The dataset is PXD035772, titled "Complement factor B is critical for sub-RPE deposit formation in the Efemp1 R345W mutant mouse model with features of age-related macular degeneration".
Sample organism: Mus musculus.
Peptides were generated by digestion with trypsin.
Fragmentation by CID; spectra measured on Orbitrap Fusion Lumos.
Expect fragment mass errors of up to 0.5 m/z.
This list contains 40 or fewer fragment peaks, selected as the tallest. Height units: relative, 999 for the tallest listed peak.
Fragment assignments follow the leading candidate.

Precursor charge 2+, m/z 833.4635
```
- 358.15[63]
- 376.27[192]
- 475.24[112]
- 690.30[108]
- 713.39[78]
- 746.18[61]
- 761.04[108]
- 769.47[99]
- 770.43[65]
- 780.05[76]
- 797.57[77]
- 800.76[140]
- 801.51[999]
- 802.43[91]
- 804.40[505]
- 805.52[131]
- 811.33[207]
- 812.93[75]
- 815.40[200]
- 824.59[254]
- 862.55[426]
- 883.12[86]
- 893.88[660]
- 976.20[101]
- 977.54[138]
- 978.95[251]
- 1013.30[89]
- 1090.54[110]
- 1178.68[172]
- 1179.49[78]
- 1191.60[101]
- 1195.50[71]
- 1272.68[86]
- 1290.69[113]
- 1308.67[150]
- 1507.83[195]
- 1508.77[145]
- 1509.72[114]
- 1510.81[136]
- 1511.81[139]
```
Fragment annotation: 358.15 = b1, 376.27 = y1, 475.24 = y2, 690.30 = y4, 804.40 = b4, 805.52 = b4 13C, 824.59 = precursor-H2O^2+, 862.55 = y6, 977.54 = y7, 1090.54 = b7, 1178.68 = y8-NH3, 1179.49 = y8-NH3 13C, 1191.60 = b8, 1195.50 = y8, 1272.68 = b9-H2O, 1290.69 = b9, 1308.67 = y9
Peptide: (+229.16)-QLW(+31.99)DTANTVK(+229.16)
Estimated probability: 0.90
Competing matches: none close
Modified residues: a TMT 6/10/11-plex tag on the N-terminus, dioxidation on W3 and a TMT 6/10/11-plex tag on K10
Elemental formula: C68[13C]8H122N16[15N]2O23
Error: -0.9 ppm
Matched intensity: 40%
Cleavages seen: 8 of 9
Protein's organism: Mus musculus
Precursor neutral mass: 1664.912 Da